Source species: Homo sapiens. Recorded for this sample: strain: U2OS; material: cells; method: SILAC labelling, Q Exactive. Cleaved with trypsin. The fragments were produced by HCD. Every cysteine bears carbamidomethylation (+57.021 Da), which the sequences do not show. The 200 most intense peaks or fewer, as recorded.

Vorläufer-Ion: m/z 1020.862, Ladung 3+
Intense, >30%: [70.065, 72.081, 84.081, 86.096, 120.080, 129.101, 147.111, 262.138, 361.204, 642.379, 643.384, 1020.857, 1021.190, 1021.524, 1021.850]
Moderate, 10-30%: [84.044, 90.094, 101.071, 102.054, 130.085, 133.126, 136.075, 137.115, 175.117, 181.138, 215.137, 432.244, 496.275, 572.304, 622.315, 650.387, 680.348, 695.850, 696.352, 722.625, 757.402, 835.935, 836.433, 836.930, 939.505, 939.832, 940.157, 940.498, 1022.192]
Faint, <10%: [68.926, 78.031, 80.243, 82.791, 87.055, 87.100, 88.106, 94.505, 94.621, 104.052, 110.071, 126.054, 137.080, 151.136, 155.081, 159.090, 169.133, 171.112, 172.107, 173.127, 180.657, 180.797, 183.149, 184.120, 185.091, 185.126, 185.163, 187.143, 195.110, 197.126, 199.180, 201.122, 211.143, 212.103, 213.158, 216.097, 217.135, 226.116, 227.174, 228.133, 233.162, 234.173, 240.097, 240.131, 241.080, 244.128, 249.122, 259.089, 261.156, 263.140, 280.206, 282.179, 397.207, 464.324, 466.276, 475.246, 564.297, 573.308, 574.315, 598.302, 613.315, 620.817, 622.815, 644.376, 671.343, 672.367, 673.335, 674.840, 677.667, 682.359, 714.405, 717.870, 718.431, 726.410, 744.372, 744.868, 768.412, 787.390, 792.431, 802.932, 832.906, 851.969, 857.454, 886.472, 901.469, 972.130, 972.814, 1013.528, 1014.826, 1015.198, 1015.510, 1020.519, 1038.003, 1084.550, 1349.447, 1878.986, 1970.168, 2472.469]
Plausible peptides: {"EDLRVLMEKEFPGFLENQKDPLAVDK": "90%"}
Mods: none
Chemical formula: C137H218N34O43S
Bonds covered: 12 of 25
From protein: Protein S100-A10 (S100A10, P60903)
Location: 29-54
Taxon: Homo sapiens
Residues whose order the peaks leave open: E1-L6, E8-E10, G13-E16, N17-K19, P21-L22
Interpreted peaks: 642.379 [y6], 86.096 [L/I immonium], 1021.190 [precursor³⁺ isotope], 1021.524 [precursor³⁺ 2nd isotope], 262.138 [y2], 1021.850 [precursor³⁺ 3rd isotope], 70.065 [P immonium], 120.080 [F immonium], 72.081 [V immonium], 1020.857 [precursor³⁺], 129.101 [y1-H2O], 84.081 [K-NH3 immonium], 147.111 [y1], 361.204 [y3], 643.384 [y6 isotope], 432.244 [y4], 835.935 [y15²⁺], 101.071 [Q immonium], 836.433 [y15²⁺ isotope], 695.850 [b11²⁺], 757.402 [y7], 696.352 [b11²⁺ isotope], 836.930 [y15²⁺ 2nd isotope], 622.315 [b10²⁺], 496.275 [int PLAVD], 102.054 [a1], 84.044 [E-H2O immonium], 130.085 [y1-NH3], 282.179 [int PLA], 613.315 [b10-H2O²⁺], 249.122 [b4-NH3²⁺], 87.100 [L/I immonium isotope], 263.140 [y2 isotope], 183.149 [int PL-CO], 87.055 [N immonium], 185.163 [int VL-CO], 622.815 [b10²⁺ isotope], 744.372 [b12²⁺], 155.081 [int PG], 744.868 [b12²⁺ isotope], 104.052 [M immonium], 857.454 [b7], 211.143 [int PL], 397.207 [int DPLA], 564.297 [y10²⁺], 261.156 [int FL], 726.410 [b6], 185.126 [int LA], 233.162 [int FL-CO], 171.112 [int AV], 244.128 [y2-H2O], 213.158 [int VL]